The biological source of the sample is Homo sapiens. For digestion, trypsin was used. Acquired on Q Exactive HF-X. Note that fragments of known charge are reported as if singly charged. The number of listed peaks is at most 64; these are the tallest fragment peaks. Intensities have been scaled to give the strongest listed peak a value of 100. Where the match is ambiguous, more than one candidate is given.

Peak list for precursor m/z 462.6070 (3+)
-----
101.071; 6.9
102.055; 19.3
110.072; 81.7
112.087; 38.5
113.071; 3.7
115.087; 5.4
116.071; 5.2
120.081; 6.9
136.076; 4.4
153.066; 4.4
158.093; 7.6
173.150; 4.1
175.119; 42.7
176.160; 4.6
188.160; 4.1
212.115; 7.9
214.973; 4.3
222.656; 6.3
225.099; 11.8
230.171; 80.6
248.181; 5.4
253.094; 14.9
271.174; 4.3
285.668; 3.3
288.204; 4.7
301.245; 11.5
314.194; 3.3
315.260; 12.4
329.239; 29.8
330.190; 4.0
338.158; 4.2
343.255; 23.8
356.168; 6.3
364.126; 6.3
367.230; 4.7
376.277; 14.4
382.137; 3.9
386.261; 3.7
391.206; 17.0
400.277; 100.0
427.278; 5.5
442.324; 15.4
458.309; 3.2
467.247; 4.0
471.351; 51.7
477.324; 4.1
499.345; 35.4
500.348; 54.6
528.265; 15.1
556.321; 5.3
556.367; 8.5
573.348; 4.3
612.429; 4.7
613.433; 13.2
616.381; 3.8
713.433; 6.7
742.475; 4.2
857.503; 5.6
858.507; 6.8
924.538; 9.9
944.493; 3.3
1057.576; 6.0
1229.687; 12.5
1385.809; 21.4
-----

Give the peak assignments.
* 175.119 = y1 +R
* 222.656 = y3++ +LR
* 573.348 = y4 +E
* 944.493 = y7 +NQE
* 1057.576 = y8 +I
* 329.239 = b1 +(tmt)-V
* 442.324 = b2 +I
* 556.367 = b3 +N
* 158.093 = y1-NH3
* 314.194 = y2-NH3
* 427.278 = y3-NH3
* 556.321 = y4-NH3
* 301.245 = a1
* 1385.809 = prec
* 101.071 = immonium Q
* 102.055 = immonium E
* 112.087 = immonium R-NH3
* 230.171 = intact tag

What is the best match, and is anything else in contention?
(tmt)-VINQEELRR
Confidence: 99%